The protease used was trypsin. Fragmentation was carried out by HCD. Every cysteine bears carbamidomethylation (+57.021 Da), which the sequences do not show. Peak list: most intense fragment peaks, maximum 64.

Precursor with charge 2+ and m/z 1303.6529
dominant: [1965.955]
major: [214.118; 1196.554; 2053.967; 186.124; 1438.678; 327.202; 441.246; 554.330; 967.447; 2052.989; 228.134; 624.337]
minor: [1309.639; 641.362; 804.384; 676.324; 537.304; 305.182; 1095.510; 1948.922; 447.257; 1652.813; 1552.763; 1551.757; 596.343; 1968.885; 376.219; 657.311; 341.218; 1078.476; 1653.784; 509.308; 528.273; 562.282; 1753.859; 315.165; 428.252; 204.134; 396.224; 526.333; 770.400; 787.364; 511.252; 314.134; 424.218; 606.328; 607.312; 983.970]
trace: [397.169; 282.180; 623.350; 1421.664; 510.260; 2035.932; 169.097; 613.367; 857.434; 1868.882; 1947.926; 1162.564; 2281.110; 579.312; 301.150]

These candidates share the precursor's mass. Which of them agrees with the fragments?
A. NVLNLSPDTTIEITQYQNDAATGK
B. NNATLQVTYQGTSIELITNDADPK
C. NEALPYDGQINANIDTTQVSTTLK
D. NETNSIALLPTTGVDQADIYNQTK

Which one? A, NVLNLSPDTTIEITQYQNDAATGK. Count of matched b and y ions: 22 for A, 0 for B, 0 for C and 2 for D.

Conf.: 99%
Ions assigned: y18 = 1965.955, b2 = 214.118, y11 = 1196.554, a2 = 186.124, y13 = 1438.678, b3 = 327.202, b4 = 441.246, b5 = 554.330, y9 = 967.447, internal LN = 228.134, b6-NH3 = 624.337, y12 = 1309.639, b6 = 641.362, y8 = 804.384, y7 = 676.324, b5-NH3 = 537.304, y3 = 305.182, y10 = 1095.510, y18-NH3 = 1948.922, y5 = 447.257, y15 = 1652.813, y14 isotope = 1552.763, y14 = 1551.757, y4 = 376.219, internal PDTTIE = 657.311, internal LNL = 341.218, y10-NH3 = 1078.476, y6 = 562.282, y16 = 1753.859, internal NLS = 315.165, internal LNLS = 428.252, y2 = 204.134, a5 = 526.333, y8-NH3 = 787.364, internal PDT = 314.134, b4-NH3 = 424.218, b6-H2O = 623.350, y13-NH3 = 1421.664, y19-NH3 = 2035.932, a6 = 613.367, y17 = 1868.882, y18-H2O = 1947.926, internal AATG = 301.150